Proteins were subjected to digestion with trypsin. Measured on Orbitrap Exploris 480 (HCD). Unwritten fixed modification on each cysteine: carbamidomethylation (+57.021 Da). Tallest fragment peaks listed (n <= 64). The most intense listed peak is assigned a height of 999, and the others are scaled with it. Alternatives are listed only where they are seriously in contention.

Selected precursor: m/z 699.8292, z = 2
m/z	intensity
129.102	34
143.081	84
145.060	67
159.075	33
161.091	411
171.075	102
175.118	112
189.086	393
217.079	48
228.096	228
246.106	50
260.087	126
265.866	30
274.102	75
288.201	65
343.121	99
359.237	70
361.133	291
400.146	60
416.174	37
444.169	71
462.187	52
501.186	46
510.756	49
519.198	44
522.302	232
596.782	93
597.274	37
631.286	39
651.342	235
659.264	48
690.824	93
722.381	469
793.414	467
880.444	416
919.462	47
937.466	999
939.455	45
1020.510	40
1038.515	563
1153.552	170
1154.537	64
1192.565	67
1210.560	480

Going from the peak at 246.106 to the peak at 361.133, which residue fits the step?
The interval measures 115.027 and matches aspartate (D), residue mass 115.027.

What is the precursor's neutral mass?
1397.644 Da, where the mass equals 2 times (m/z − 1.00728).

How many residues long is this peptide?
Peptide length = 14 residues.

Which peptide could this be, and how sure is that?
#1 TSGDTGSAAEYALR (very strong)

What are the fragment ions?
143.08 (internal AA), 145.06 (internal SG), 159.08 (internal TG), 161.09 (a2), 171.08 (b2-H2O), 175.12 (y1), 189.09 (b2), 217.08 (internal DT), 228.10 (b3-H2O), 246.11 (b3), 260.09 (internal SGD), 274.10 (internal GDT), 288.20 (y2), 343.12 (b4-H2O), 359.24 (y3), 361.13 (b4), 444.17 (b5-H2O), 501.19 (b6-H2O), 510.76 (y10-H2O 2+), 519.20 (b6), 522.30 (y4), 596.78 (y12-H2O 2+), 597.27 (y12-NH3 2+), 651.34 (y5), 659.26 (b8-H2O), 690.82 (precursor-H2O 2+), 722.38 (y6), 793.41 (y7), 880.44 (y8), 919.46 (y9-H2O), 937.47 (y9), 1020.51 (y10-H2O), 1038.52 (y10), 1153.55 (y11), 1210.56 (y12)

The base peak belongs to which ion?
The peak at m/z 937.466 is y9: the last 9 residues (GSAAEYALR), charge 1+.